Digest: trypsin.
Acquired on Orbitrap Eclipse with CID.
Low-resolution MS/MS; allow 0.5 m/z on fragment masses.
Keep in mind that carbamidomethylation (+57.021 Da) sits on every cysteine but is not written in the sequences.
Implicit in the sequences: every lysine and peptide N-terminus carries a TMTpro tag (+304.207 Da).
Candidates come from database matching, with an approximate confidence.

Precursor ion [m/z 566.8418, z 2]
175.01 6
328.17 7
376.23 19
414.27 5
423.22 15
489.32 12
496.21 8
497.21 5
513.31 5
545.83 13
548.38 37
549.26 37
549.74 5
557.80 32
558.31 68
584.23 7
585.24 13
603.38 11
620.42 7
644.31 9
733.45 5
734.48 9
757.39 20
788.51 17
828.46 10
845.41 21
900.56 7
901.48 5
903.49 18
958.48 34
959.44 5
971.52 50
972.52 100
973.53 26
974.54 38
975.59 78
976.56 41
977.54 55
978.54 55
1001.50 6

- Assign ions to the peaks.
  175.01 y1 +R, 644.31 y6, 757.39 y7 +L, 376.23 b1 +A, 489.32 b2 +L, 603.38 b3 +N, 788.51 b5 +GQ, 845.41 b6 +G, 958.48 b7 +L, 328.17 y3-NH3, 513.31 y5-NH3, 585.24 b3-H2O, 828.46 b6-NH3, 557.80 prec-H2O²⁺, 959.44 b7 M+1

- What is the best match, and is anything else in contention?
  ALNGQGLR 99%

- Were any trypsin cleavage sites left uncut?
  Count: 0.